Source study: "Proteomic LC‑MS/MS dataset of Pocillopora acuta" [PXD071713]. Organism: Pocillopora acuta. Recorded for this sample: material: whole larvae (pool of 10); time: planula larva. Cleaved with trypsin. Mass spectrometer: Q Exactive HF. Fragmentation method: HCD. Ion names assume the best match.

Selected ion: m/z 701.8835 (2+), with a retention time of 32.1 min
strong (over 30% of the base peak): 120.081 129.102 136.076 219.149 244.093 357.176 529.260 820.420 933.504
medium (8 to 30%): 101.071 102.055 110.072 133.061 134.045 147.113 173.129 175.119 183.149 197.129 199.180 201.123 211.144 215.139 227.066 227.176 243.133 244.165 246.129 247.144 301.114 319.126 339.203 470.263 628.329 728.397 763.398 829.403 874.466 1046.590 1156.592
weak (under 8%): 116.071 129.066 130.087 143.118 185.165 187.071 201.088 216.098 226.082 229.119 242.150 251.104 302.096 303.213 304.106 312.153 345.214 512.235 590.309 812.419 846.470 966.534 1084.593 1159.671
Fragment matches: 101.07 Q immonium | 129.10 y1-H2O | 130.09 y1-NH3 | 136.08 Y immonium | 147.11 y1 | 199.18 internal LL-CO | 216.10 a2 | 226.08 b2-H2O | 227.07 b2-NH3 | 227.18 internal LL | 242.15 internal QL | 244.09 b2 | 244.17 y2 | 251.10 internal YS | 339.20 internal LGPA | 345.21 y3 | 357.18 b3 | 470.26 b4 | 763.40 y7 | 820.42 y8 | 933.50 y9 | 1046.59 y10 | 1159.67 y11
Sequence: DQLLLGPAYSTPK (near certain)
Elemental formula: C64H103N15O20
Calculated monoisotopic mass: 1401.7504 Da
Mass error: +1.5 ppm
Intensity explained: 50%
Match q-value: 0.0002